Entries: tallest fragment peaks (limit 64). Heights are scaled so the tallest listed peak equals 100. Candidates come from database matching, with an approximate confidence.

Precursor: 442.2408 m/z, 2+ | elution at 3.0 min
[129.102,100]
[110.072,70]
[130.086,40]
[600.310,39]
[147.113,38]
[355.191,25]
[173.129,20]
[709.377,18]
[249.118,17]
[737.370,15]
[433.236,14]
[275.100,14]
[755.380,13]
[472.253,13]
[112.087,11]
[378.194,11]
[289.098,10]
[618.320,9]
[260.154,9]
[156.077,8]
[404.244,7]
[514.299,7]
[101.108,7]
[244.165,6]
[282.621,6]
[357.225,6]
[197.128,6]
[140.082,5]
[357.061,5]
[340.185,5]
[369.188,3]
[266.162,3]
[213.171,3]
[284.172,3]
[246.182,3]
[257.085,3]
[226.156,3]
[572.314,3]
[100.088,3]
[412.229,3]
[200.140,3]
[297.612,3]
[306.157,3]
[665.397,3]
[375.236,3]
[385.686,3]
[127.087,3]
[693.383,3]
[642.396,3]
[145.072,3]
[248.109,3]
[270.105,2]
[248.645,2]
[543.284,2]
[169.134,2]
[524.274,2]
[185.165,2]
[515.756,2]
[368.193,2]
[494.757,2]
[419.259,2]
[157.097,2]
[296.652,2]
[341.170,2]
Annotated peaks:
147.113 → y1
284.172 → y2
412.229 → y4
357.225 → b3
472.253 → b4
543.284 → b5
600.310 → b6
737.370 → b7
369.188 → b7^2+
129.102 → y1-18
130.086 → y1-17
266.162 → y2-18
173.129 → a2
572.314 → a6
709.377 → a7
433.236 → parent-18^2+
101.108 → imm K
110.072 → imm H
112.087 → imm R-17
Proposed peptides:
- SIRDAGHK: confident, 98%
Modified residues: none
Chemical formula: C36H62N14O12
Theoretical neutral mass: 882.4672 Da
Mass error: -0.1 ppm
Explained intensity: 64%
Bonds covered: 5 of 7
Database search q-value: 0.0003
Measured neutral mass: 882.467 Da

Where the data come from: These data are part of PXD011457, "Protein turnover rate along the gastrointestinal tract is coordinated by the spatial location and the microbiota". The sample comes from Mus musculus. The sample: fraction: SAX fraction pH 11. The sample was digested using trypsin. Fragmentation was carried out by HCD.